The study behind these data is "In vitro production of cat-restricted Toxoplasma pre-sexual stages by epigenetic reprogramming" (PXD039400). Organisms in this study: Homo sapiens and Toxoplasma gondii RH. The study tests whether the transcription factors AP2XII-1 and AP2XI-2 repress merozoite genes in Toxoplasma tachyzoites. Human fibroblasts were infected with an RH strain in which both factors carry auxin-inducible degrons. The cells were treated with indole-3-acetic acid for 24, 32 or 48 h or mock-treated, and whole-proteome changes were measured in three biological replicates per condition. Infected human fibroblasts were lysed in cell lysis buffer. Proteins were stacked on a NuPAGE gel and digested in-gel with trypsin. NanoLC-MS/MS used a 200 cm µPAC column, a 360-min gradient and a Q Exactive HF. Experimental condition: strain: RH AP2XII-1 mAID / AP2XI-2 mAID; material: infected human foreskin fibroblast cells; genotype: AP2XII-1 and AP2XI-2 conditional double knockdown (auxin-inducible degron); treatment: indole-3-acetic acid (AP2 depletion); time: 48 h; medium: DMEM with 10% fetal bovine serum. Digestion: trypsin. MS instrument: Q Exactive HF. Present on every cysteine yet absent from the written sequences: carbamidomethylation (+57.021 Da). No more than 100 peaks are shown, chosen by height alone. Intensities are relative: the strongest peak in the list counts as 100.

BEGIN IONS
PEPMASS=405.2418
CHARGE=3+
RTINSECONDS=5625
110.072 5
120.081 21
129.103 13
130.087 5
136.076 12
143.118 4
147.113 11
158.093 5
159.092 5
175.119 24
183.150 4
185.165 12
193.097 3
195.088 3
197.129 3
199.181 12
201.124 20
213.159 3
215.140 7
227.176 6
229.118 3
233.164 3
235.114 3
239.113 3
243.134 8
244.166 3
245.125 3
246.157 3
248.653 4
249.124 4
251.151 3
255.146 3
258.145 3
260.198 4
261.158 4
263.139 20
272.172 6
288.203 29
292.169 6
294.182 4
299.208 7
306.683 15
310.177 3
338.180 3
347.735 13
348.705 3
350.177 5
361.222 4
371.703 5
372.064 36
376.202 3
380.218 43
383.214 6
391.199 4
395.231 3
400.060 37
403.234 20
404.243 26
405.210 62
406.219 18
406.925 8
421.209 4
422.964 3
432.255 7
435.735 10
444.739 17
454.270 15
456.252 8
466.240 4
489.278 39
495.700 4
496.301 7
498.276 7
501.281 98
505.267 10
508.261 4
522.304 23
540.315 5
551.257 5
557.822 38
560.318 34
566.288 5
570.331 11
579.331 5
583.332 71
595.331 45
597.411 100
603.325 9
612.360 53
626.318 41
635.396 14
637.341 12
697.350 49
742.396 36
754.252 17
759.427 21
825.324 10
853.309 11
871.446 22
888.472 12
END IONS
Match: VLLEFPSRPR - 0.99
PTMs: none; Order not shown by the fragments: P6-R8
Assigned peaks:
imm F: 120.081
y1-17: 158.093
y1: 175.119
a2: 185.165
b2: 213.159
y2-17: 255.146
y2: 272.172
y5^2: 306.683
y6-17^2: 371.703
y6^2: 380.218
y7-18^2: 435.735
y7^2: 444.739
y4-17: 498.276
y8^2: 501.281
y9^2: 557.822
y5-17: 595.331
y5: 612.360
y6-17: 742.396
y6: 759.427
y7-17: 871.446
y7: 888.472